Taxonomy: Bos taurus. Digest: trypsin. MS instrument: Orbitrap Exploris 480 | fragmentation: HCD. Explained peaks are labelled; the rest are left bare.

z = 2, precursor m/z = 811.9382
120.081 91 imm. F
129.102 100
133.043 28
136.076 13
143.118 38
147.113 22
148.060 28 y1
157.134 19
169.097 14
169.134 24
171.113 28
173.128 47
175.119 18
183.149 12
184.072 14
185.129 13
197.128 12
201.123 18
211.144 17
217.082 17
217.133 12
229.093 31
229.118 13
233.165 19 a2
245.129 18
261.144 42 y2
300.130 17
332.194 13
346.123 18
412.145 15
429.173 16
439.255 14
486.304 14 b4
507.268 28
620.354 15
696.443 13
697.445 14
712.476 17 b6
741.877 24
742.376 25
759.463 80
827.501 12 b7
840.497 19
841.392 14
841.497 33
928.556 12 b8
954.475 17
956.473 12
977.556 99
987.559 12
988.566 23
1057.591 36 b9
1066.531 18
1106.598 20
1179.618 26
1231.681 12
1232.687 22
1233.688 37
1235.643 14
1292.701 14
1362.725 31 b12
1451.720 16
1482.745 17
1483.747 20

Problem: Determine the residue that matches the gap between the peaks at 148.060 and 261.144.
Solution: The gap equals 113.084 and corresponds to leucine or isoleucine (L/I), which has a residue mass of 113.084.

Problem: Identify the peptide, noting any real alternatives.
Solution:
  FLKPLIDTEFSAIE: near certain, 99%

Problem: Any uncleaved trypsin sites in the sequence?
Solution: No missed sites.

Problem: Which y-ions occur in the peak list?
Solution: y1 and y2.

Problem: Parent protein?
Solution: Cyclic nucleotide-gated channel alpha-1 (CNGA1, Q00194), residues 663 to 676.

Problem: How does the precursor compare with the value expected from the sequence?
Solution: We calculate m/z 811.9374, so the error is +0.9 ppm.